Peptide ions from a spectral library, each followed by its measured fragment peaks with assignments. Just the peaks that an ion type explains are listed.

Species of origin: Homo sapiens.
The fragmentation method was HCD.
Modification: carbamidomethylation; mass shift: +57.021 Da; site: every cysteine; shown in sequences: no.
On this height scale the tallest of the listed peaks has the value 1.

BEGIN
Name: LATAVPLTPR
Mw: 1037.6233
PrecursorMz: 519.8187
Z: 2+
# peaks
157.1333,0.079 [a2]
173.0918,0.087 [internal AT]
183.1492,0.024 [internal PL-CO]
185.1282,0.096 [b2]
211.1432,0.035 [internal PL]
254.1498,0.033 [internal TAV-H2O]
255.1448,0.036 [y2-NH3]
268.1648,0.067 [b3-H2O]
272.1599,0.044 [internal TAV]
286.1757,0.052 [b3]
292.1811,0.097 [y5^2]
339.2019,0.136 [b4-H2O]
341.7151,0.023 [y6^2]
343.1971,0.038 [internal ATAV]
357.2123,0.056 [b4]
373.2180,0.022 [y3]
428.2853,0.027 [a5]
438.2693,0.064 [b5-H2O]
454.2693,0.028 [y9-H2O^2]
456.2805,0.025 [b5]
566.3309,0.029 [y5-NH3]
583.3552,1.000 [y5]
682.4237,0.135 [y6]
753.4597,0.096 [y7]
854.5058,0.176 [y8]
END
Probability correct: 99%